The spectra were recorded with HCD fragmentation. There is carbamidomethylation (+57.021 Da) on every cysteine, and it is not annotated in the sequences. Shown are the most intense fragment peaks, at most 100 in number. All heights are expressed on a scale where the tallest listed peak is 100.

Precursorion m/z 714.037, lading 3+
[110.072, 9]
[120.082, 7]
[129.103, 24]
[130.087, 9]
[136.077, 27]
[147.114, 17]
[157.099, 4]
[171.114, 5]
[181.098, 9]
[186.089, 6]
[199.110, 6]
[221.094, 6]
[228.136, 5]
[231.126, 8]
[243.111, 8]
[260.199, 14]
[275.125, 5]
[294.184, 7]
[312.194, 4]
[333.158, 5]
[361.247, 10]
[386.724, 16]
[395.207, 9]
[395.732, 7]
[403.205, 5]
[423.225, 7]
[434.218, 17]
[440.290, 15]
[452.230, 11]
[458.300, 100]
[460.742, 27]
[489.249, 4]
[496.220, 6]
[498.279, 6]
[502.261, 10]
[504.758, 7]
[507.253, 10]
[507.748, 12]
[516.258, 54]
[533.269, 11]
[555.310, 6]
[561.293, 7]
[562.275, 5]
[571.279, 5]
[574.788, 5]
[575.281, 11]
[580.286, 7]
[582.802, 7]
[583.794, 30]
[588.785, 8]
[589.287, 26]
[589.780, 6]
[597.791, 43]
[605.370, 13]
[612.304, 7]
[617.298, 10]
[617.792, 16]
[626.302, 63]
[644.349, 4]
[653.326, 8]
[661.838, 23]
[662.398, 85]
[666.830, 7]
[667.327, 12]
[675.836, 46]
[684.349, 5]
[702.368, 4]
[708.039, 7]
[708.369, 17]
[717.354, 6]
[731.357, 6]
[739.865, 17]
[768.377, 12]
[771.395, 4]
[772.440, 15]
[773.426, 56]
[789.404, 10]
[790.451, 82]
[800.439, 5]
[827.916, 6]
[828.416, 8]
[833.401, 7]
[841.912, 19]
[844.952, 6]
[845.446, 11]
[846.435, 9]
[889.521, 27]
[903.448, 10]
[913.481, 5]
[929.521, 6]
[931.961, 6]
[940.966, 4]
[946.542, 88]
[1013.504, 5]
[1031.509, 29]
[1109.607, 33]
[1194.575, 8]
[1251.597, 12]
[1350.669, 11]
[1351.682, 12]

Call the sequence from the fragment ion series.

Precursor (3+) at m/z 714.037: neutral mass 2139.089 Da.

Reading from the C-terminal end, the y series starts at water plus a proton (19.018):
y1 147.114: +128.096 = K
y2 260.199: +113.085 = L/I
y3 361.247: +101.048 = T
y4 458.300: +97.053 = P
y5 605.370: +147.070 = F
y6 662.398: +57.028 = G
y7 790.451: +128.053 = Q
y8 889.521: +99.070 = V
y9 946.542: +57.021 = G
y10 1109.607: +163.065 = Y
Final y -> MH+: 1030.49 = a gap that this step does not resolve

b ladder, starting at 1.007 for a proton, read from the N-terminus:
b 452.230: +451.223 = a gap that this step does not resolve
b 589.287: +137.057 = H
b 789.404: +200.117 = a gap that fits L/I + S, or T + V (order open)
b 846.435: +57.031 = G
b 903.448: +57.013 = G
b 1031.509: +128.061 = Q
b 1194.575: +163.066 = Y
b 1251.597: +57.022 = G
b 1350.669: +99.072 = V

These singly charged ions give only part of the sequence: {451.223}H{200.117}GGQYGVQGFPTLK. Leu and Ile weigh the same, so both are written L.

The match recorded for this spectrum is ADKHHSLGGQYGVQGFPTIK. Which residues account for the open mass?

The gap of 451.223 is ADKH, calculated 451.218.
The gap of 200.117 is SL, calculated 200.116.
Total: 2139.086 Da calculated, 2139.089 Da from the precursor.

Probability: 99%
Peaks accounted for: y4 458.300 | y9 946.542 | y6 662.398 | y7 790.451 | b12²⁺ 626.302 | y7-NH3 773.426 | b10²⁺ 516.258 | b13²⁺ 675.836 | b11²⁺ 597.791 | y10 1109.607 | b10 1031.509 | imm(Y) 136.077 | y8 889.521 | b5 589.287 | y1-H2O 129.103 | b16²⁺ 841.912 | y1 147.114 | b4-H2O 434.218 | prec-NH3³⁺ 708.369 | b14²⁺ 739.865 | y7-H2O²⁺ 386.724 | b12-NH3²⁺ 617.792 | y7-H2O 772.440 | y4-H2O 440.290 | y2 260.199 | y5 605.370 | b12 1251.597 | b10-NH3²⁺ 507.748 | b13-NH3²⁺ 667.327 | b13 isotope 1351.682 | b15²⁺ 768.377 | b4 452.230 | b13 1350.669 | b12-H2O²⁺ 617.298 | b10-H2O²⁺ 507.253 | b9 903.448 | y3 361.247 | b7 789.404 | imm(H) 110.072 | b8 846.435 | y1-NH3 130.087 | PT-H2O internal 181.098 | b7²⁺ 395.207 | GGQ internal 243.111 | b8-H2O 828.416 | b11-H2O²⁺ 588.785 | b11 1194.575 | b13-H2O²⁺ 666.830 | y7²⁺ 395.732 | imm(F) 120.082 | a5 561.293 | b16-NH3²⁺ 833.401 | prec-H2O³⁺ 708.039 | y5-H2O²⁺ 294.184 | PT internal 199.110 | y16²⁺ 844.952 | YG internal 221.094 | b18-H2O²⁺ 931.961 | GQ internal 186.089 | y10²⁺ 555.310 | y9-NH3 929.521 | b14-NH3²⁺ 731.357 | b5-H2O 571.279 | VQ internal 228.136 | HH internal 275.125 | LG internal 171.114 | QGF internal 333.158 | y17²⁺ 913.481 | b10-H2O 1013.504 | GV internal 157.099 | PTI internal 312.194 | b7-H2O 771.395 | b18²⁺ 940.966